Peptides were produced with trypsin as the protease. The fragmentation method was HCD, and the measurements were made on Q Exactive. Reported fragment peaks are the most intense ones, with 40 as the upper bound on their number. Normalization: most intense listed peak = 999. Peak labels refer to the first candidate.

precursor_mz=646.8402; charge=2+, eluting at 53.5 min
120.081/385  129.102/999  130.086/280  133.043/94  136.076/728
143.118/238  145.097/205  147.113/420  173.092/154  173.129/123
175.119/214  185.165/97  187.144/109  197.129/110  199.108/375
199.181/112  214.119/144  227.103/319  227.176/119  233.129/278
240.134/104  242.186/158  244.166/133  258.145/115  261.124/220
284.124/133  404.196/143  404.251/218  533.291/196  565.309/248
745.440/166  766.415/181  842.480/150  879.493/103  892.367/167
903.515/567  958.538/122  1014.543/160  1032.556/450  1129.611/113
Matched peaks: 129.102 y(1)-H2O+, 130.086 y(1)-NH3+, 136.076 Imm-Y, 147.113 y(1)+, 233.129 a(2)+, 261.124 b(2)+, 284.124 int. PEG, 565.309 y(11)++, 745.440 y(7)+, 903.515 y(9)+, 1014.543 y(10)-H2O+, 1032.556 y(10)+, 1129.611 y(11)+
Assignment: YPEGTILEGSVK, probability 90%
Chemical formula: C58H93N13O20
Mass error: -0.1 ppm
Share of listed intensity explained: 51%
Measured neutral mass: 1291.666 Da
Order taken from the database: G4-T5, I6-V11